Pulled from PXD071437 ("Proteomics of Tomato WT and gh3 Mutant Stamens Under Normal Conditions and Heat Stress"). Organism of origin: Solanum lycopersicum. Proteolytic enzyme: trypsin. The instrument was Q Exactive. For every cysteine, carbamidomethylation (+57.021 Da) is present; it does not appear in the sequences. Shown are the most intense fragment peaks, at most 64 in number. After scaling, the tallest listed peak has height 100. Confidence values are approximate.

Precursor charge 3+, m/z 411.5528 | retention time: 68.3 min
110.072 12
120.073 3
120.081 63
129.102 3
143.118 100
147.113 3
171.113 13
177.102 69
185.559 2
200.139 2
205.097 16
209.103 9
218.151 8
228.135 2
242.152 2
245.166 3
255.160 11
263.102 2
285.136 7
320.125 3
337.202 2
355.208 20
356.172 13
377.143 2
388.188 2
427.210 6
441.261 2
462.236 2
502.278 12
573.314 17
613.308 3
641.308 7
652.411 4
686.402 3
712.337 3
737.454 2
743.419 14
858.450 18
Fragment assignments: 147.113 [y(1) +K], 218.151 [y(2) +A], 355.208 [y(3) +H], 502.278 [y(4) +F], 573.314 [y(5) +A], 686.402 [y(6) +L], 743.419 [y(7) +G], 858.450 [y(8) +D], 171.113 [b(2) +GI], 228.135 [b(3) +G], 129.102 [y(1)-H2O], 337.202 [y(3)-H2O], 143.118 [a(2)], 200.139 [a(3)], 177.102 [internal-GF-CO], 205.097 [internal-GF], 209.103 [internal-HA], 242.152 [internal-GLA], 263.102 [internal-FD], 285.136 [internal-FH], 320.125 [internal-GFD], 356.172 [internal-AFH], 377.143 [internal-GFDG], 427.210 [internal-AFHA], 110.072 [imm. H], 120.081 [imm. F]
Call: GIGFDGLAFHAK
Estimated probability: 0.99
Calculated monoisotopic mass: 1231.6350 Da
Explained intensity: 91%
Bonds covered: 10 of 11
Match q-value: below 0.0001
Measured neutral mass: 1231.637 Da